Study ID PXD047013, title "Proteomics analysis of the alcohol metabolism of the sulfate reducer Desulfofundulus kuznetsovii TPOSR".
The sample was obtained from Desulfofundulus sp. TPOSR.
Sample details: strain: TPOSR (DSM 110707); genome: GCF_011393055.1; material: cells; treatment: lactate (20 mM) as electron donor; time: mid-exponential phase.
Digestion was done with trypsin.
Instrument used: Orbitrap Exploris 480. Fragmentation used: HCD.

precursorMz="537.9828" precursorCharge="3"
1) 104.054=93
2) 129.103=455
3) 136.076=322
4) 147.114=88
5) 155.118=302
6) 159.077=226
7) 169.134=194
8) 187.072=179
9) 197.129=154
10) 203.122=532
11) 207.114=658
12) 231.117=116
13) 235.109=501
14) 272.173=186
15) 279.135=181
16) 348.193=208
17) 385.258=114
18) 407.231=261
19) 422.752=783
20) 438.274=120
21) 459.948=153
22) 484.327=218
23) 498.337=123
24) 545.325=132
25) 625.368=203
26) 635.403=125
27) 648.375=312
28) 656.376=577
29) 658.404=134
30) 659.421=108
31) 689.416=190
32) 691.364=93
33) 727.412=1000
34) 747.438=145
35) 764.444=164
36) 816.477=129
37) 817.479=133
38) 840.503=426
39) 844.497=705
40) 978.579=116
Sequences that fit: {"AYKGTITIEHILPR": "high, 99%"}
Calculated mass: 1610.9144 Da
Precursor mass error: +7.5 ppm
Share of listed intensity explained: 26%
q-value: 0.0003
Source protein: DUF262 domain-containing protein (SAMN02745219_00395, A0A1M6BD35)
Neutral mass: 1610.927 Da
Order not fixed by the main ion series: A1-Y2, G4-I6, T7-I8, P13-R14
Fragment matches:
immonium Y	136.076
a2	207.114
b2	235.109
y2	272.173
y3	385.258
y12^3	459.948
y4	498.337
y11^2	625.368
y5	635.403
y12^2	689.416
y6	764.444
y8	978.579
Probable co-eluting peptide: VMPVLQPYK [z=2] - y1 147.114, b2 231.117, y3 407.231, y5 648.375, y6 747.438, y7 844.497